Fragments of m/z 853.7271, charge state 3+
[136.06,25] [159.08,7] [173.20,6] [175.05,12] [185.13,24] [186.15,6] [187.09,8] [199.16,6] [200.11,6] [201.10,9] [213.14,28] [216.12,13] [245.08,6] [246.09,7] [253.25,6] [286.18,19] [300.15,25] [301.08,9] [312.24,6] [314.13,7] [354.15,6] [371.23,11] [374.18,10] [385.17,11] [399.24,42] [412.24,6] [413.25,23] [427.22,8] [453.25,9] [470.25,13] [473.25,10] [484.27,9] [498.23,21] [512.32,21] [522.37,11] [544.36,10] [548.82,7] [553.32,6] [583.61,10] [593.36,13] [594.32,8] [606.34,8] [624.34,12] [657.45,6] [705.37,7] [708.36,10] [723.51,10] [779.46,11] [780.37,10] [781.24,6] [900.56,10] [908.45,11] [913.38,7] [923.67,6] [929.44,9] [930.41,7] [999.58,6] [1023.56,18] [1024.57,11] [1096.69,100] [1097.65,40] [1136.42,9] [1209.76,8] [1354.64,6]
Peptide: TNIENGDANYLSMLDEADAYIAR, confident, 99%
PTMs: none
Formula: C108H167N29O41S
Monoisotopic mass: 2558.1595 Da
Precursor mass error: -0.0 ppm
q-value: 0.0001
Protein: Flavin-containing monooxygenase FMO (MSMEI_1641, I7FGZ2)
Protein positions: 277-299
Order not shown by the fragments: T1-N2, I3-N9, Y10-L11, S12-L14, Y20-I21
Assignments:
| m/z | ion |
|---|---|
| 136.06 | imm Y |
| 175.05 | y1 |
| 199.16 | b2-NH3 |
| 216.12 | b2 |
| 246.09 | y2 |
| 312.24 | b3-NH3 |
| 399.24 | b8-H2O++ |
| 512.32 | y9++ |
| 522.37 | y4 |
| 593.36 | y5 |
| 708.36 | y6 |
| 779.46 | y7 |
| 908.45 | y8 |
| 929.44 | b9 |
| 930.41 | b9 13C |
| 1023.56 | y9 |
| 1024.57 | y9 13C |
| 1354.64 | y12 |

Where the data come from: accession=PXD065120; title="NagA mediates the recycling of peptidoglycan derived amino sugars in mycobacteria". Biological source: Mycolicibacterium smegmatis. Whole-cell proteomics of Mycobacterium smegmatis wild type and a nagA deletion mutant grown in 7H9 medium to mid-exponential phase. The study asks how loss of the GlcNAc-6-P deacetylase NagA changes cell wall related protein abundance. Protease: trypsin. The mass spectrometer used for acquisition was Orbitrap Fusion. Fragment tolerance: 0.5 m/z.